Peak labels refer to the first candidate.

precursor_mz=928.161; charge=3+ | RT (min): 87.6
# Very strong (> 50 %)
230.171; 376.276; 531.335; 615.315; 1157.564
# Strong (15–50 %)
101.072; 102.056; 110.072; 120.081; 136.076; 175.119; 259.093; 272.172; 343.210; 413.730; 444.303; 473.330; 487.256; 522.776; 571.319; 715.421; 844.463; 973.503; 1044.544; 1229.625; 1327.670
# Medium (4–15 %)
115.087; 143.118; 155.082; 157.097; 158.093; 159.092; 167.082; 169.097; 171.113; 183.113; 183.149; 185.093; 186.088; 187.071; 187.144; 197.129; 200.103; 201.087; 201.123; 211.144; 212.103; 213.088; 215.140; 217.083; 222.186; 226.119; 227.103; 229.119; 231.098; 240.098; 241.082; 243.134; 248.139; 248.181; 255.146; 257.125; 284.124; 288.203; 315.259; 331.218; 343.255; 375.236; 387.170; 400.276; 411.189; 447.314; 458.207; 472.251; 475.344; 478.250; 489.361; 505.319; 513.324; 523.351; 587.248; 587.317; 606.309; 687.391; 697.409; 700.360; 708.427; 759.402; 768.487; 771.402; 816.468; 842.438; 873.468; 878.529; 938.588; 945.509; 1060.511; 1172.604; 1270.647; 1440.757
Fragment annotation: immonium Q = 101.072; immonium E = 102.056; y1-NH3 = 158.093; y1 = 175.119; cleaved tag = 230.171; y2-NH3 = 255.146; int. AQG = 257.125; y2 = 272.172; b1 = 331.218; y3 = 343.210; int. PSMA = 387.170; b2 = 444.303; int. PSMAA = 458.207; y4 = 472.251; b3-H2O = 513.324; b3 = 531.335; y5 = 571.319; int. PSMAAE = 587.248; b5-H2O = 697.409; y6 = 700.360; b5 = 715.421; y7 = 771.402; a6 = 816.468; y8 = 842.438; b6 = 844.463; a7 = 945.509; b7 = 973.503; b8 = 1044.544; y10 = 1060.511; y11 = 1157.564; b9 = 1172.604; b10 = 1229.625; y12 = 1270.647; y13 = 1327.670; y14 = 1440.757
Match: [+229.1629]-TLSPSEEAQGLLGLPSMAAEVEAPR 0.99
Modifications: a TMT 6/10/11-plex tag on the N-terminus
Elemental formula: C117[13C]4H201N30[15N]O41S
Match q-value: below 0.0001
Protein: 3',5'-cyclic-AMP phosphodiesterase 4A (Pde4a, O89084)
Protein positions: 784-808
Taxon: Mus musculus
Neutral mass: 2781.461 Da
Order taken from the database: P4-S5, S16-M17

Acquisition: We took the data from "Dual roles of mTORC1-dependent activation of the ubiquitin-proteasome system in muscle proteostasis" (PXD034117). Source species: Mus musculus. Sample conditions: material: skeletal muscle. Proteins were subjected to digestion with trypsin. Tandem mass spectra were obtained on Q Exactive HF.